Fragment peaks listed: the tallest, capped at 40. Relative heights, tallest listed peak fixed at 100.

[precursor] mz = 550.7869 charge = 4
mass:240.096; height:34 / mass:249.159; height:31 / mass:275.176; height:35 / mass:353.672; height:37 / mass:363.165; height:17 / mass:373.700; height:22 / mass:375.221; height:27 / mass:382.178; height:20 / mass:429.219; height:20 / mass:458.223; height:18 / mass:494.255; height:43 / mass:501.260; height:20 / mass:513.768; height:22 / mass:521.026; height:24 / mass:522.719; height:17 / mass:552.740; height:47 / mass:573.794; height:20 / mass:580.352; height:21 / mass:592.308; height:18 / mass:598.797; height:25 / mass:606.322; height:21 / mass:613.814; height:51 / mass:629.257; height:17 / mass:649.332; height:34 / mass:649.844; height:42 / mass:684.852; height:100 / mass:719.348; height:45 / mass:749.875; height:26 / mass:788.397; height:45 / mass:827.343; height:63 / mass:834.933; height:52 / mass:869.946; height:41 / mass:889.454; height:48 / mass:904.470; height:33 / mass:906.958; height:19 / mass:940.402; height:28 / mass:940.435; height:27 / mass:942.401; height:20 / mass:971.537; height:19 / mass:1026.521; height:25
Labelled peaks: y8 889.454 | y9 1026.521 | y11++ 613.814 | y12++ 649.332 | y17++ 869.946 | b14++ 684.852 | a2 249.159
Top hit: YLNAAGIEAASIHGDKTQGQR (confidence 0.90)
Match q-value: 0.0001

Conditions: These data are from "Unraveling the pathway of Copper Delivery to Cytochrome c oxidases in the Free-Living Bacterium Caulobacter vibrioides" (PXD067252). The sample under study is from Caulobacter vibrioides NA1000. Recorded for this sample: strain: NA1000; material: whole cells. Proteins were proteolysed with trypsin. Acquisition instrument: timsTOF Pro.